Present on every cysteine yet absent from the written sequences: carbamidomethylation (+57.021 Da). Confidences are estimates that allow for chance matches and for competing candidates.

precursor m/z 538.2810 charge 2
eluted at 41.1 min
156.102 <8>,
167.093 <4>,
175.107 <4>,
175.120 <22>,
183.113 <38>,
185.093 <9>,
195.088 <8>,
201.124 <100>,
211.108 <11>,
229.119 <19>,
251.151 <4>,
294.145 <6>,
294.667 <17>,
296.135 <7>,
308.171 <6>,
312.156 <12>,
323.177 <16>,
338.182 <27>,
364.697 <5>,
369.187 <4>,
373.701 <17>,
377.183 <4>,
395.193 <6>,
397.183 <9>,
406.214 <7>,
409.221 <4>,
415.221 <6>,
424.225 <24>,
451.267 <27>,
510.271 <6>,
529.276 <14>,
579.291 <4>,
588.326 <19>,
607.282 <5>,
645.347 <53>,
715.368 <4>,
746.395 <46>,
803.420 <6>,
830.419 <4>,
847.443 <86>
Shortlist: {"EVTTGHIYR": 0.99}
Precursor mass error: +1.5 ppm; Explained intensity: 84%; Backbone bonds with an ion: 7 of 8; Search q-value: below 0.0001; From protein: TRAP transporter, DctM subunit, putative (SPO2571, Q5LQC1); Residues: 744-752; Residues whose order the peaks leave open: E1-V2
Fragment matches:
175.120 → y1
338.182 → y2
451.267 → y3
588.326 → y4
294.667 → y4^2
645.347 → y5
323.177 → y5^2
746.395 → y6
373.701 → y6^2
847.443 → y7
424.225 → y7^2
229.119 → b2
364.697 → y6-18^2
830.419 → y7-17
415.221 → y7-18^2
211.108 → b2-18
312.156 → b3-18
607.282 → b6-18
201.124 → a2
529.276 → prec-18^2
167.093 → int GH-28
195.088 → int GH
251.151 → int HI
296.135 → int TGH
308.171 → int GHI
397.183 → int TTGH
409.221 → int TGHI

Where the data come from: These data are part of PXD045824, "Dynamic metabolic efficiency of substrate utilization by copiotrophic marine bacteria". Species in the dataset: Alteromonas macleodii and Ruegeria pomeroyi DSS-3. For digestion, trypsin was used. Instrument for these spectra: Orbitrap Fusion.